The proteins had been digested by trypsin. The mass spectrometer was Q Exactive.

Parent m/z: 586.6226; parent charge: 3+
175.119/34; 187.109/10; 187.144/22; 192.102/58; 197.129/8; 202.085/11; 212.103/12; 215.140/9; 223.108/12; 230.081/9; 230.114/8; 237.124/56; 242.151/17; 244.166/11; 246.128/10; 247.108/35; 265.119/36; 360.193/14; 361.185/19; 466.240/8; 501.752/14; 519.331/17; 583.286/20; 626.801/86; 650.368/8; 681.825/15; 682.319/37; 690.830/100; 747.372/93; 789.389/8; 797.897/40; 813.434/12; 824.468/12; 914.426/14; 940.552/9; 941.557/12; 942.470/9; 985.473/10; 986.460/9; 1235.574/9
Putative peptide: YTIQSYASTRPEGER
Estimated confidence: almost certain
Could also be: -
PTMs: none | Theoretical neutral mass: 1756.8380 Da | Precursor mass error: +4.5 ppm | Backbone bonds with an ion: 9 of 14 | Precursor neutral mass: 1756.846 Da
Marked peaks:
y12++	690.830
y13++	747.372
y11++	626.801
a2	237.124
y14++	797.897
y12-NH3++	682.319
b2	265.119
b2-H2O	247.108
y1	175.119
int TI-CO	187.144
y10++	583.286
y3	361.185
int IQ	242.151
y12-H2O++	681.825
b3-H2O	360.193
y9++	501.752
b8	914.426
y9-NH3	985.473
int TI	215.140
y11-NH3	1235.574
int TI-H2O	197.129
y14-NH3++	789.389